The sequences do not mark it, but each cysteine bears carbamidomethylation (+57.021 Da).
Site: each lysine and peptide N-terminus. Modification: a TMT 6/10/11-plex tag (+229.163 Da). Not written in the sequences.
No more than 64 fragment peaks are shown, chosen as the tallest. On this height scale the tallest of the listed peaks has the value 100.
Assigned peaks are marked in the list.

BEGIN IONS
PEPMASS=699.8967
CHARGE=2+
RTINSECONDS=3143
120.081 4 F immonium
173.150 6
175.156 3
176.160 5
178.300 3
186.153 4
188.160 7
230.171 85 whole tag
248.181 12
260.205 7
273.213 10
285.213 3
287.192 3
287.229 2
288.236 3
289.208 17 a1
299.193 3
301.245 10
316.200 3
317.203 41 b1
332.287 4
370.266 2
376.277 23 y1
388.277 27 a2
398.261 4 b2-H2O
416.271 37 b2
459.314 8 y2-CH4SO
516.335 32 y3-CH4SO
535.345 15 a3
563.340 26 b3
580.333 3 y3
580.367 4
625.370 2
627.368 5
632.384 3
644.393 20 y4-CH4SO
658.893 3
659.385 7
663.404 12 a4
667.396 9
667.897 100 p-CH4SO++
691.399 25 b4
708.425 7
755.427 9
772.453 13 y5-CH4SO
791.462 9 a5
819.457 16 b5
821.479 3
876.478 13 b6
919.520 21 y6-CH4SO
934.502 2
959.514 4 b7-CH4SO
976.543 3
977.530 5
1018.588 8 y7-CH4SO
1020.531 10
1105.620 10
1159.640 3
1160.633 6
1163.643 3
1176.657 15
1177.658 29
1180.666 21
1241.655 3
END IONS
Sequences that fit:
- SVFQQGM[+15.9949]K - 0.99
PTMs: oxidation on M7
Elemental formula: C56[13C]8H105N13[15N]2O17S
Monoisotopic mass: 1397.7743 Da
Error: +3.3 ppm
Backbone bonds with an ion: 7 of 7
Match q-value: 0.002
Specificity: one end was not made by the enzyme

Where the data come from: Derived from Mus musculus. The sample: material: spinal cord, Triton X-100 insoluble fraction; extract: 0.5% Triton X-100 insoluble fraction. The proteins were cleaved with trypsin. Tandem mass spectra were obtained on Orbitrap Fusion Lumos.